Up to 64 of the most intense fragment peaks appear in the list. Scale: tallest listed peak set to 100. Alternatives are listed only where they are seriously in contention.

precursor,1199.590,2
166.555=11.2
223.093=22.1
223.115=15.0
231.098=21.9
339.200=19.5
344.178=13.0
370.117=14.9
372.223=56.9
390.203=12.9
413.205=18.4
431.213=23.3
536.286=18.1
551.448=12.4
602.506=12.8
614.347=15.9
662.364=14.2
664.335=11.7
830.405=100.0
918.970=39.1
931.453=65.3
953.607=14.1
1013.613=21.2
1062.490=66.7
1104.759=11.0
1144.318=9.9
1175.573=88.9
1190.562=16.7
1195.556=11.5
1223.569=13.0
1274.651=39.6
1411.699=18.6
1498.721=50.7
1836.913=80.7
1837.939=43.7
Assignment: TELSMPIQSHVIMTPQSQSAGR
Match confidence: 99%
Share of listed intensity explained: 67%
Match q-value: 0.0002
Taxon: Mus musculus
Precursor neutral mass: 2397.165 Da
Order taken from the database: T1-E2, P6-Q8, P15-Q18, S19-R22
Fragment assignments: 390.203 is y4, 830.405 is y8, 931.453 is y9, 1062.490 is y10, 1175.573 is y11, 1274.651 is y12, 1411.699 is y13, 1498.721 is y14, 1836.913 is y17, 918.970 is y17(2+), 231.098 is b2, 344.178 is b3, 431.213 is b4, 413.205 is b4-H2O, 1190.562 is precursor-H2O(2+), 339.200 is int(PIQ)

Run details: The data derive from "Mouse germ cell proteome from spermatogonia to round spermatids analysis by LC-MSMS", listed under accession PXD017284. The sample comes from Mus musculus. Conditions of this sample: material: male germ cells; fraction: fraction 4. Digested with trypsin. MS instrument: Q Exactive HF | fragmentation: HCD.